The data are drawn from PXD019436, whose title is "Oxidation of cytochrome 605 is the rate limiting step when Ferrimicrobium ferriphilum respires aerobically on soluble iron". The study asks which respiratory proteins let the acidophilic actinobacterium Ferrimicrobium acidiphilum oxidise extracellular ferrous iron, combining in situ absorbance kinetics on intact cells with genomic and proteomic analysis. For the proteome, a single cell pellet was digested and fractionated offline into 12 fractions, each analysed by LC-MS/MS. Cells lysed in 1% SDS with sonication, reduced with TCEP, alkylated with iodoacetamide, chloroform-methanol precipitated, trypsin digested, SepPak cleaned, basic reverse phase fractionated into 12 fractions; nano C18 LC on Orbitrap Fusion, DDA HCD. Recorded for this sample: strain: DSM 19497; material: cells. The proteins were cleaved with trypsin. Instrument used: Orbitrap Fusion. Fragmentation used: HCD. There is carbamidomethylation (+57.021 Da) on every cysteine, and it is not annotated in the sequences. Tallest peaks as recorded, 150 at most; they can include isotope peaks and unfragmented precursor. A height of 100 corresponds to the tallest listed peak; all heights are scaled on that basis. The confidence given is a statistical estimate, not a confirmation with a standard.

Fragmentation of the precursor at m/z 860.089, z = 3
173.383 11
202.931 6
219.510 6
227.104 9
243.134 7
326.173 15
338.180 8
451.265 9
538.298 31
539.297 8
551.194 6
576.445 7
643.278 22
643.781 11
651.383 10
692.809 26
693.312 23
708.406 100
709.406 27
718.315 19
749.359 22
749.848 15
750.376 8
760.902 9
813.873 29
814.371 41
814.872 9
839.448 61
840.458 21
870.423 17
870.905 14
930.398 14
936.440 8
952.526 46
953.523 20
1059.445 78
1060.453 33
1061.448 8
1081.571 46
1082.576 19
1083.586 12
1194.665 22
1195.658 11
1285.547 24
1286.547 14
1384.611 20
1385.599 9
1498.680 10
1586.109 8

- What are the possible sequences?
  RIDAM[+15.9949]DPDEPEVLELMGLSLYR
Match confidence: 0.99

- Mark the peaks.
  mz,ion
338.180,y2
451.265,y3
538.298,y4
651.383,y5
708.406,y6
839.448,y7
952.526,y8
1081.571,y9
1194.665,y10
718.315,b6
930.398,b8
1059.445,b9
1285.547,b11
643.278,b11(2+)
1384.611,b12
692.809,b12(2+)
749.359,b13(2+)
813.873,b14(2+)
870.423,b15(2+)
539.297,b5-CH4SO
227.104,int EP
243.134,int LE
326.173,int PEV
643.781,b11(2+) M+1
693.312,b12(2+) M+1
709.406,y6 M+1
814.371,b14(2+) M+1
814.872,b14(2+) M+2
840.458,y7 M+1
953.523,y8 M+1
1060.453,b9 M+1
1061.448,b9 M+2
1082.576,y9 M+1
1083.586,y9 M+2
1195.658,y10 M+1
1286.547,b11 M+1

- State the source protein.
  Uncharacterized protein (FEAC_02160, A0A0D8FY12), residues 178 to 199.